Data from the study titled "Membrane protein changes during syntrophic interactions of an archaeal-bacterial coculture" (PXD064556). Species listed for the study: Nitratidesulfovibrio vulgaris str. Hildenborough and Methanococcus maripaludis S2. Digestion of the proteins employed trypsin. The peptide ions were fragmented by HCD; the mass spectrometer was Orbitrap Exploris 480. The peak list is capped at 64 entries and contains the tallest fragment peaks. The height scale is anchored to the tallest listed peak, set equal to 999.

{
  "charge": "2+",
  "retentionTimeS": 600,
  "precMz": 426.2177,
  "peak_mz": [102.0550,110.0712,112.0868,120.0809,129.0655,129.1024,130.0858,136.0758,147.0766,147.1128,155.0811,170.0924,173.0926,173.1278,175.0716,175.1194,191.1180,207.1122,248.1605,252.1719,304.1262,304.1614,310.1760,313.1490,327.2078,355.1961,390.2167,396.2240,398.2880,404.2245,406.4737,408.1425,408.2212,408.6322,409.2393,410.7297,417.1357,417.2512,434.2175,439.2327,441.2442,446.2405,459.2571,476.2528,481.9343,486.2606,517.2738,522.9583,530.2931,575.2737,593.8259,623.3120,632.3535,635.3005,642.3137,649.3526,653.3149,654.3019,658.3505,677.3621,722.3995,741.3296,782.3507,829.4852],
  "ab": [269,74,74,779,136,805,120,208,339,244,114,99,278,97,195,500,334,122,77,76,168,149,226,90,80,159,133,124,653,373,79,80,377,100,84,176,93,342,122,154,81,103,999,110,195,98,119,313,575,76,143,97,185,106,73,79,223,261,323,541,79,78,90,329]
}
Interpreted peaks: y4 = 459.2571, y1-H2O = 129.1024, imm(F) = 120.0809, y5 = 530.2931, y6 = 677.3621, a2 = 147.0766, y1 = 147.1128, b2 = 175.0716, b3-H2O = 304.1262, y1-NH3 = 130.0858, int(PNT) = 313.1490, y4-H2O = 441.2442, y2 = 248.1605
What it could be:
* SSFAPNTK (confidence 99%)
Modified residues: none | Calculated monoisotopic mass: 850.4185 Da | Intensity explained: 36% | Backbone bonds with an ion: 5 of 7 | Taxon: Methanococcus maripaludis | Peptide ends: one end was not made by the enzyme